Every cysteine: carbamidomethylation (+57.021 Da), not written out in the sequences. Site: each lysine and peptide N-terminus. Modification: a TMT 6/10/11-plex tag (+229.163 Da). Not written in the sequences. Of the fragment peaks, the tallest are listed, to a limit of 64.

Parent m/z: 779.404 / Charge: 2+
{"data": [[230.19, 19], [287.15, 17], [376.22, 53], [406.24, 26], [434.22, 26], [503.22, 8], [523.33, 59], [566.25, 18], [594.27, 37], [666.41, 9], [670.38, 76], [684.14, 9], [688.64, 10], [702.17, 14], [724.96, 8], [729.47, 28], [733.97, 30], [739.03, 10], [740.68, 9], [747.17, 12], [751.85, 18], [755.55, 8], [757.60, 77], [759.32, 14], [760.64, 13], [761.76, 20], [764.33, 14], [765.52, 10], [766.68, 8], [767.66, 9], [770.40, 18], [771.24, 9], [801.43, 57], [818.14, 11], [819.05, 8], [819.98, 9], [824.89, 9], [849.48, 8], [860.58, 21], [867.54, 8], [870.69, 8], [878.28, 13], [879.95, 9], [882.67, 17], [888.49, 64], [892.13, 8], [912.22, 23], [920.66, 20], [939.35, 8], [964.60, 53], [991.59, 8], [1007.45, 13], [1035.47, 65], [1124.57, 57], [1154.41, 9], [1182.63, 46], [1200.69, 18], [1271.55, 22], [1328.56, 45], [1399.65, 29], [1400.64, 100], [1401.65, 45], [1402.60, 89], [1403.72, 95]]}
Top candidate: GFCYMFFK - secure
Mods: only the fixed ones
Formula: C70[13C]8H110N12[15N]2O15S2
Calculated mass: 1556.7926 Da
Share of listed intensity explained: 42%
Bonds covered: 7 of 7
Taxon: Saccharomyces cerevisiae
Neutral mass: 1556.793 Da
Marked peaks:
670.38 → y3
1035.47 → b6
888.49 → b5
523.33 → y2
801.43 → y4
1124.57 → y6
376.22 → y1
964.60 → y5
1182.63 → b7
594.27 → b3
406.24 → a2
434.22 → b2
1271.55 → y7
770.40 → precursor-18^2
566.25 → a3
287.15 → b1
1007.45 → a6

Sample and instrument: Source species: Saccharomyces cerevisiae. Yeast proteome changes during the heat shock response were quantified with TMT 2-plex labelling to assess the precision of peptide-level quantitation using multinotch MS3. Each labelled mix combines two conditions, was fractionated by basic-pH reversed-phase chromatography, and was analysed as a series of fractions; three such experiments were run. Sample details: run type: fraction series; method: TMT 2-plex, multinotch SPS-MS3, Orbitrap Fusion; fraction: super-fraction 9. The fragment scans are low resolution (about ±0.5 m/z).